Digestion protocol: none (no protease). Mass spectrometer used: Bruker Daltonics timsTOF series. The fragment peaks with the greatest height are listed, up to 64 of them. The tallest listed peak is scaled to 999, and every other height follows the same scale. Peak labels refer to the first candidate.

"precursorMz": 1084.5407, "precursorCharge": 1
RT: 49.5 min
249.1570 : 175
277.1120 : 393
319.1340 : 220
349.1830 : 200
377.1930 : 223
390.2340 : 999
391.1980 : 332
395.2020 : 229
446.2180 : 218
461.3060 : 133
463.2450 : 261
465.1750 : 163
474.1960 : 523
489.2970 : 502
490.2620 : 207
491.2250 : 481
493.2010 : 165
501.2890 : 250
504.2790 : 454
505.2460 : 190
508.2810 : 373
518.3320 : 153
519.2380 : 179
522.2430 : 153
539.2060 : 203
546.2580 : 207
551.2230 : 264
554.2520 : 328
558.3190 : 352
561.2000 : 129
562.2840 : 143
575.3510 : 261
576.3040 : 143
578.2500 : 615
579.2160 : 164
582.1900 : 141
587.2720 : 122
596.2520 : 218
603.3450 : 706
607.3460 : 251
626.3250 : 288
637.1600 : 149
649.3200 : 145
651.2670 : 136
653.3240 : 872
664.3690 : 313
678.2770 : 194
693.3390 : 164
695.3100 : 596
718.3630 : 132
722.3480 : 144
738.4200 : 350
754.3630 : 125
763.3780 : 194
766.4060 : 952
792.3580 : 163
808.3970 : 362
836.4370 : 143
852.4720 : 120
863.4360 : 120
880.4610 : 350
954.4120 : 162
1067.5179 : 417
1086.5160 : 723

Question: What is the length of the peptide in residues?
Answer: Peptide length = 9 residues.

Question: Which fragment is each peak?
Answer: 319.1340 [y2], 539.2060 [y4], 596.2520 [y5], 695.3100 [y6], 808.3970 [y7], 390.2340 [b3], 489.2970 [b4], 603.3450 [b6], 766.4060 [b7], 880.4610 [b8], 579.2160 [y5-17], 678.2770 [y6-17], 954.4120 [y8-17], 863.4360 [b8-17], 249.1570 [a2], 461.3060 [a4], 575.3510 [a6], 738.4200 [a7], 1067.5179 [p-17]

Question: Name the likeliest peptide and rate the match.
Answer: IYIVGGYNW - 0.99